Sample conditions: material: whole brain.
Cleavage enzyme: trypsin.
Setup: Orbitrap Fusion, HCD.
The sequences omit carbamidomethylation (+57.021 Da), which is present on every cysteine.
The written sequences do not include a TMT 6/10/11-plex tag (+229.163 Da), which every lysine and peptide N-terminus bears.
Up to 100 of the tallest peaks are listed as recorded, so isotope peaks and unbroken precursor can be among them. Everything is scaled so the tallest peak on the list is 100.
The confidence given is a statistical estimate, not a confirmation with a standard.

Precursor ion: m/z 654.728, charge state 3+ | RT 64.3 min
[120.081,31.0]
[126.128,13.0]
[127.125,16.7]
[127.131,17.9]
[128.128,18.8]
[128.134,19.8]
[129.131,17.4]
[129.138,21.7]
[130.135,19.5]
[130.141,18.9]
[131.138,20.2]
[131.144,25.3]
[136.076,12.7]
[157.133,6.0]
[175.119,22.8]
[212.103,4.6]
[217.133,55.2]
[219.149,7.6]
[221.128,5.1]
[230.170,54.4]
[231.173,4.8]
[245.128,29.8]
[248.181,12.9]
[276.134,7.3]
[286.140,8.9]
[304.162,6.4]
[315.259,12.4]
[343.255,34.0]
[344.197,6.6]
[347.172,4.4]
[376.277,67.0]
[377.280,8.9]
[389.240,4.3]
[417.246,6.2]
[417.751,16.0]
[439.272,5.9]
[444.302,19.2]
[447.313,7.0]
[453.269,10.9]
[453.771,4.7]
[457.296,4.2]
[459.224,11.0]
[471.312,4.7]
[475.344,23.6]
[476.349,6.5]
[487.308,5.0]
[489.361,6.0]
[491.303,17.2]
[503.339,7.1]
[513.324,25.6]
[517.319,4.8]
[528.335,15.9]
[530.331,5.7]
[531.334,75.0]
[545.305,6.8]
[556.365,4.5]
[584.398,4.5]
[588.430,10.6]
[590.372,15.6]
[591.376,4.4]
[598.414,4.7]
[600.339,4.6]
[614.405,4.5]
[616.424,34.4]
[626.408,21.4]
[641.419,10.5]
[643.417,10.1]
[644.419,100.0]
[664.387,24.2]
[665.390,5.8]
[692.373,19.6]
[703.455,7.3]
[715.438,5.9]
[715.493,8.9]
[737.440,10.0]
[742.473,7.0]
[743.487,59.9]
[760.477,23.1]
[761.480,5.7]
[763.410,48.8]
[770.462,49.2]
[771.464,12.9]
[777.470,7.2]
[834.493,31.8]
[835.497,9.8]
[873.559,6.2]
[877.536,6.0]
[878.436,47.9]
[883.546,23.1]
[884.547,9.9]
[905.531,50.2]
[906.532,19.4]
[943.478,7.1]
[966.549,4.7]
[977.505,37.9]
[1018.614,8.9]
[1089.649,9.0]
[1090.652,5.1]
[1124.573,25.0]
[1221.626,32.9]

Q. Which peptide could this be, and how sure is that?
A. INALELLGATFVDK (0.99)

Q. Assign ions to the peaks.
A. 120.081 Imm-F, 126.128 reporter ion, 127.125 reporter ion, 127.131 reporter ion, 128.128 reporter ion, 128.134 reporter ion, 129.131 reporter ion, 129.138 reporter ion, 130.135 reporter ion, 130.141 reporter ion, 131.138 reporter ion, 131.144 reporter ion, 230.170 whole tag, 231.173 whole tag M+1, 315.259 a1, 343.255 b1, 376.277 y1, 377.280 y1 M+1, 457.296 b2, 491.303 y2, 528.335 b3, 590.372 y3, 591.376 y3 M+1, 641.419 b4, 737.440 y4, 770.462 b5, 771.464 b5 M+1, 883.546 b6, 884.547 b6 M+1, 966.549 y7

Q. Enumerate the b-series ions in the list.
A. b1, b2, b3, b4, b5 and b6.

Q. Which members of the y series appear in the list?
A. y1, y2, y3, y4 and y7.